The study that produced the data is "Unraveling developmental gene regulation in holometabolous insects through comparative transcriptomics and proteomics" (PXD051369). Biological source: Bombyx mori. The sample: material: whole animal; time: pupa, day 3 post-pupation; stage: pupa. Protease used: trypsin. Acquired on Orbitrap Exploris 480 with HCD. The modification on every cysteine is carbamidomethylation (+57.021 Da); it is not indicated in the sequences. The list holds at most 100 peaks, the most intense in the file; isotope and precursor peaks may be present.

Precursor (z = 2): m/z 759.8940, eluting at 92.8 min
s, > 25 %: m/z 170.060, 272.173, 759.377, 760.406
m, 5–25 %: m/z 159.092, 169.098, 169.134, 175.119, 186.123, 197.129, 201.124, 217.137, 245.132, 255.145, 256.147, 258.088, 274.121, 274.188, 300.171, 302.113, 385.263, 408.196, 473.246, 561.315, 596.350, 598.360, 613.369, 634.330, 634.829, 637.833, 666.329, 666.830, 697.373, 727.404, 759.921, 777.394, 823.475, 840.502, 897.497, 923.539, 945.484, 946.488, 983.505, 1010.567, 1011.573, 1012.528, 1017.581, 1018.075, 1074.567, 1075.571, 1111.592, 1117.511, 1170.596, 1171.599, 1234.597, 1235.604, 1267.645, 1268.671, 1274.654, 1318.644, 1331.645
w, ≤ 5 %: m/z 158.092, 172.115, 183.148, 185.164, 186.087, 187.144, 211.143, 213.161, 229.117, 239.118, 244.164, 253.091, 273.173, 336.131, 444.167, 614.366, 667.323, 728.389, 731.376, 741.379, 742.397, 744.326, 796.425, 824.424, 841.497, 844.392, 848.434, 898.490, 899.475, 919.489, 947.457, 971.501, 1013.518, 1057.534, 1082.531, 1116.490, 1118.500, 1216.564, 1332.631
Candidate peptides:
* MIYVDHFPIEVR (near certain, 99%)
PTMs: none
Chemical formula: C71H107N17O18S
Calculated monoisotopic mass: 1517.7701 Da
Precursor error: +2.2 ppm
Backbone bonds with an ion: 7 of 11
Residues whose order the peaks leave open: M1-I2, H6-F7, P8-E10
Fragment annotation: 158.09 is y1-NH3, 175.12 is y1, 217.14 is a2, 245.13 is b2, 274.19 is y2, 408.20 is b3, 613.37 is y5, 637.83 is y10++, 897.50 is y7, 1012.53 is y8, 1111.59 is y9, 1274.65 is y10